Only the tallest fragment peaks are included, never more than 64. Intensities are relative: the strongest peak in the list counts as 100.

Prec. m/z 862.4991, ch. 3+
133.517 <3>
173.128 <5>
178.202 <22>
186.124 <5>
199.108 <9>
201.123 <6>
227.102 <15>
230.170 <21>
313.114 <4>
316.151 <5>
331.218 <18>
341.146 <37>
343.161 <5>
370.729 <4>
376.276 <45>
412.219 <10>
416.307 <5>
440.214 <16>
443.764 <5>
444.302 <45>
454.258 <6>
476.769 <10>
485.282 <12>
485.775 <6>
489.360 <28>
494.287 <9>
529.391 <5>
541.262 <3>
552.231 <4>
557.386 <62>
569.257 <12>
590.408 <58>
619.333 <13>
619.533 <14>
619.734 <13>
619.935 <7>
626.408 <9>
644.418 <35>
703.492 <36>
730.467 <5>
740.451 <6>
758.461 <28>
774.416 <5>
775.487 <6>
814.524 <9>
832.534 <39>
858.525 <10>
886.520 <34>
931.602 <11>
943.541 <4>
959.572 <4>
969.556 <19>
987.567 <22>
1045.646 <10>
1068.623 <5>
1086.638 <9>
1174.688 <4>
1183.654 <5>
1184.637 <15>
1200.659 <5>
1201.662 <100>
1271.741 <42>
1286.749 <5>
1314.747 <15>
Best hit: (tmt)-TILSNQTVDIPENVEITLK(tmt) (prob. 99%)
Chemical formula: C109[13C]8H199N25[15N]2O37 | Monoisotopic mass: 2584.4729 Da | Share of listed intensity explained: 84% | Backbone bonds with an ion: 18 of 18 | Observed mass: 2584.475 Da | Order not fixed by the main ion series: none
Ion assignments: 173.128 int LS-CO, 199.108 int PE-CO, 201.123 int LS, 227.102 int PE, 230.170 intact tag, 316.151 int TVD, 331.218 b1, 341.146 int PEN, 343.161 int ENV, 376.276 y1, 416.307 a2, 440.214 int PENV, 444.302 b2, 489.360 y2, 529.391 a3, 557.386 b3, 569.257 int PENVE, 590.408 y3, 626.408 b4-H2O, 644.418 b4, 703.492 y4, 730.467 a5, 740.451 b5-H2O, 758.461 b5, 814.524 y5-H2O, 832.534 y5, 858.525 a6, 886.520 b6, 931.602 y6, 959.572 a7, 969.556 b7-H2O, 987.567 b7, 1045.646 y7, 1068.623 b8-H2O, 1086.638 b8, 1174.688 y8, 1183.654 b9-H2O, 1184.637 b9-NH3, 1201.662 b9, 1271.741 y9, 1286.749 a10, 1314.747 b10

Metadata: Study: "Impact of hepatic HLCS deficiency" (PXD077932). organism=Mus musculus. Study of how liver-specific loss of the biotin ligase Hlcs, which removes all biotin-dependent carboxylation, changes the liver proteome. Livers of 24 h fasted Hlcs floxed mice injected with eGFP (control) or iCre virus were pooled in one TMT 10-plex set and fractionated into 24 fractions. Experimental condition: run type: fraction series; material: liver; genotype: Hlcs floxed; time: 24 h fasted; tmt mix: eGFP-injected control and iCre-injected Hlcs liver knockout; fraction: 6. The digest was prepared with trypsin. The mass spectrometer used was Orbitrap Fusion Lumos, with HCD as the fragmentation method.